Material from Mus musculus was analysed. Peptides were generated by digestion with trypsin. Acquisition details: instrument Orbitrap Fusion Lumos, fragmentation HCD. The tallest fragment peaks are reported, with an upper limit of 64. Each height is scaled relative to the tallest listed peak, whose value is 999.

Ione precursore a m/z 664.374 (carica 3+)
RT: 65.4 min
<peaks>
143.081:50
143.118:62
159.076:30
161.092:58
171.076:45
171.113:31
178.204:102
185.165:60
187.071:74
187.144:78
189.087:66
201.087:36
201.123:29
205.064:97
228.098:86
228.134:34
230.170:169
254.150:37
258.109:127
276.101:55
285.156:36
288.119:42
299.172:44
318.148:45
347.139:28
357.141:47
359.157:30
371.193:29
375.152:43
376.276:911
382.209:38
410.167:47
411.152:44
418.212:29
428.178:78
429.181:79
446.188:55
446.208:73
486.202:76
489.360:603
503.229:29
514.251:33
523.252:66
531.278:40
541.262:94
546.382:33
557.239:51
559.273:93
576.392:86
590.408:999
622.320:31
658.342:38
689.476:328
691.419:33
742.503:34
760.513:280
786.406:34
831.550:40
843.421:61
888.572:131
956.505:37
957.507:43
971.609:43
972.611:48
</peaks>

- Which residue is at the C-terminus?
  Lysine, symbol K.

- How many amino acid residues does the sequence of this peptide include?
  Number of residues: 18.

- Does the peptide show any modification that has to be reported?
  Yes. Mods: oxidation on M11 and a TMT 6/10/11-plex tag on K18.

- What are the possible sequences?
  1) STGEALVQGLM(ox)GAAVTLK(tmt) [0.99]

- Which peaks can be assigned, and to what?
  590.41 y3, 376.28 y1, 489.36 y2, 689.48 y4, 760.51 y5, 230.17 cleaved tag, 888.57 y7, 258.11 internal-GEA, 205.06 internal-M(ox)G, 541.26 b6-H2O, 559.27 b6, 228.10 b3-H2O, 428.18 b5-H2O, 187.07 internal-GE, 446.21 internal-QGLM(ox), 189.09 b2, 143.12 internal-GL-CO, 843.42 b9, 161.09 a2, 276.10 internal-M(ox)GA, 446.19 b5, 143.08 internal-AA, 972.61 y8-CH4SO M+1, 357.14 b4-H2O, 171.08 b2-H2O, 318.15 internal-GLM(ox), 299.17 internal-QGL, 957.51 b10 M+1, 375.15 b4, 971.61 y8-CH4SO, 288.12 internal-TGE, 531.28 a6, 831.55 y6, 658.34 b7, 956.51 b10, 201.09 internal-EA, 285.16 internal-VQG, 228.13 internal-VQ, 786.41 b8, 742.50 y5-H2O, 171.11 internal-GL, 159.08 internal-TG, 359.16 internal-TGEA, 201.12 internal-VT, 371.19 internal-GEAL, 347.14 internal-M(ox)GAA